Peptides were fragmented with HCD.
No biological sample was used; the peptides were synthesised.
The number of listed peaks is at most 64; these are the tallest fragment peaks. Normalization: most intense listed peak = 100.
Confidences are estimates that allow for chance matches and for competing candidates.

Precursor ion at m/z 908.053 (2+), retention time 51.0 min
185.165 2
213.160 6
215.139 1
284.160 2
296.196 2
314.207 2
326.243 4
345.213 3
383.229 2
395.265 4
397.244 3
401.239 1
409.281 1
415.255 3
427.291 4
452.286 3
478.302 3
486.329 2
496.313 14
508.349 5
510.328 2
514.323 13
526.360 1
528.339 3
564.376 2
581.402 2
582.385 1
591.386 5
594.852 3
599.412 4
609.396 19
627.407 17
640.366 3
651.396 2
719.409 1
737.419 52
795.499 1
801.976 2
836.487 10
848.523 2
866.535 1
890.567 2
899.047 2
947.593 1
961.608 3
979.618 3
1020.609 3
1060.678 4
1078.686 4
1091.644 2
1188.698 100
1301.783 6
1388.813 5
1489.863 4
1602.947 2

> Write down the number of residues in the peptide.
Peptide length = 18 residues.

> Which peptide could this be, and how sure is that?
1) IVLTSLPALAVPPPTPTK - confident, 98%

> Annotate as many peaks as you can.
ion	m/z
y3	345.213
y6	640.366
y7	737.419
y8	836.487
y10	1020.609
y11	1091.644
y12	1188.698
y12^2	594.852
y13	1301.783
y13^2	651.396
y14	1388.813
y15	1489.863
y16	1602.947
y16^2	801.976
b2	213.160
b3	326.243
b4	427.291
b5	514.323
b6	627.407
b8	795.499
b10	979.618
b11	1078.686
y7-18	719.409
b4-18	409.281
b5-18	496.313
b6-18	609.396
b9-18	890.567
b10-18	961.608
b11-18	1060.678
a2	185.165
a5	486.329
a6	599.412
precursor-18^2	899.047
int(LT)	215.139
int(VLT-18)	296.196
int(VLT)	314.207
int(LPAL)	395.265
int(VLTS)	401.239
int(LTSL)	415.255
int(PALAV)	452.286

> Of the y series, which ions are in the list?
y3, y6, y7, y8, y10, y11, y12, y13, y14, y15 and y16.

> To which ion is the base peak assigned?
The signal at m/z 1188.698 corresponds to y12, namely the last 12 residues (PALAVPPPTPTK), charge 1+.

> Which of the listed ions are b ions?
b2, b3, b4, b5, b6, b8, b10 and b11.